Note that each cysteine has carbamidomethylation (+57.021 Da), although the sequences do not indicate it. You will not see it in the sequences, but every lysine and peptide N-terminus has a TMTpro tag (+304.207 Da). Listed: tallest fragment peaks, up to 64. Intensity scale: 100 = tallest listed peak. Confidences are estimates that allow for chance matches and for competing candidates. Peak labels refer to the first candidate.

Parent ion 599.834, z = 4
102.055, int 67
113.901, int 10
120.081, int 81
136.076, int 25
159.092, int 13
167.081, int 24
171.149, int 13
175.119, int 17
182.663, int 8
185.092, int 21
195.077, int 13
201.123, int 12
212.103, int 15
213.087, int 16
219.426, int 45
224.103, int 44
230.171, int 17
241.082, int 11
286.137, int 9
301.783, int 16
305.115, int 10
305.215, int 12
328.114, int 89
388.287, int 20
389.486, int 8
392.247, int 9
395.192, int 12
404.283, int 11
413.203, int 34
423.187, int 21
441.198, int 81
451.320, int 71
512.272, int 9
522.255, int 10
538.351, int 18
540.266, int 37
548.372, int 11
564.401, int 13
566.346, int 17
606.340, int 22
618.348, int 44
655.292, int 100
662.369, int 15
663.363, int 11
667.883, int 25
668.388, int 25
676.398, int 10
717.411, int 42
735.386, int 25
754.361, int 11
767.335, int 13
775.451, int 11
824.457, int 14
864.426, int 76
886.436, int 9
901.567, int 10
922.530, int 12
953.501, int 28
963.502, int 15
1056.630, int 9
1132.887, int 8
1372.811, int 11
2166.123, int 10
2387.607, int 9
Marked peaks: 451.320: y1 +K; 618.348: y8(2+); 667.883: y9(2+) +V; 717.411: y10(2+) +V; 953.501: y14(2+); 392.247: b1 +S; 606.340: b3 +VD; 735.386: b4 +E; 864.426: b5 +E; 963.502: b6 +V; 102.055: imm. E; 305.215: cleaved tag; 668.388: y9(2+)+i
Likeliest peptide: SVDEEVVVAEEGIREK
P(correct): 99%
Modified residues: only the fixed ones
Formula: C91[13C]14H176N22[15N]4O36
Intensity explained: 30%
Backbone bonds with an ion: 9 of 15
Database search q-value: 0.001

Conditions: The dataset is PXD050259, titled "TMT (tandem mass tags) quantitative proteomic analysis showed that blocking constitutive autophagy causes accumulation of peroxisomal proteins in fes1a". Species: Arabidopsis thaliana. Conditions of this sample: material: seedlings; medium: MS solid medium. The digestion used trypsin. The peptide ions were fragmented by HCD; the mass spectrometer was Q Exactive HF.